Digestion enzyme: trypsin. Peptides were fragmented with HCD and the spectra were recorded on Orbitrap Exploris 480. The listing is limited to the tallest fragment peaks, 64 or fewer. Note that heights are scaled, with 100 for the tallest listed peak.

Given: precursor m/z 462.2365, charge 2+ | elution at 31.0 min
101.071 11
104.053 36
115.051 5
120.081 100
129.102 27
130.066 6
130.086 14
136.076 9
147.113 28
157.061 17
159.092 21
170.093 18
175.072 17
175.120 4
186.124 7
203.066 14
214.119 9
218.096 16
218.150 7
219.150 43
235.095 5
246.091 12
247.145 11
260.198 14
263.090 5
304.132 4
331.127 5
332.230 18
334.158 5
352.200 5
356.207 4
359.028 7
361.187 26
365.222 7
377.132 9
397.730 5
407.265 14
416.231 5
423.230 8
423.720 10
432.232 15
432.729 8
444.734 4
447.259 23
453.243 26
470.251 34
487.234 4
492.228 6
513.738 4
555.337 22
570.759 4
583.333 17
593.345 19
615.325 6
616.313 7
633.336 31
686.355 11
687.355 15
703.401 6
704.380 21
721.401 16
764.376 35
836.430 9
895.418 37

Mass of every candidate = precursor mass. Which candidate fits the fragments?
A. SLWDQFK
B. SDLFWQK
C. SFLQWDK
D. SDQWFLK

The answer is SDQWFLK, option D.

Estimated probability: 99%
Matched peaks:
y1	147.113
y2	260.198
y3	407.265
y4	593.345
y5	721.401
y6	836.430
b2	203.066
b3	331.127
y1-H2O	129.102
y1-NH3	130.086
y5-NH3	704.380
a2	175.072
Imm-Q	101.071
Imm-F	120.081
Imm-W	159.092